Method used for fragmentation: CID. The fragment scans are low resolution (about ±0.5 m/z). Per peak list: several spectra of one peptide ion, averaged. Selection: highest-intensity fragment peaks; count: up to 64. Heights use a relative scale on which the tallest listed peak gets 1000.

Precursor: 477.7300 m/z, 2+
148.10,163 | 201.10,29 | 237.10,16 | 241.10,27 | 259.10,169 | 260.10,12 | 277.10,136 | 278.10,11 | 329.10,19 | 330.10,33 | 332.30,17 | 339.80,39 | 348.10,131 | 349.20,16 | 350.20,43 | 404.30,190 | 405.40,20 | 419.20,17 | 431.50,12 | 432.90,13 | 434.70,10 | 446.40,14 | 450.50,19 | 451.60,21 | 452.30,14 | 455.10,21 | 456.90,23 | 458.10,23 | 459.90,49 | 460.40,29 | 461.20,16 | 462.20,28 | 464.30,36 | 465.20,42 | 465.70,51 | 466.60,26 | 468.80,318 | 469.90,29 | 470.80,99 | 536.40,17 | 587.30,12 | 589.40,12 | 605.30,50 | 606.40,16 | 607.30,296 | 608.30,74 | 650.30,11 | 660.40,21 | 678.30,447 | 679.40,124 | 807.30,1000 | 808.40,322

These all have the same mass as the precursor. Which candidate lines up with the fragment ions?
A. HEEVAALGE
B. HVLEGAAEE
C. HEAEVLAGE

HVLEGAAEE, choice B.

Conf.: high, 99%
Assignments: b8 807.30; b7 678.30; b8 M+1 808.40; prec-H2O++ 468.80; b6 607.30; b8++ 404.30; y2-H2O 259.10; y1 148.10; y2 277.10; y3 348.10; b7 M+1 679.40; b6 M+1 608.30; y6 605.30; b3 350.20; y3-H2O 330.10; b4-NH3 462.20; b7-H2O 660.40; y6 M+1 606.40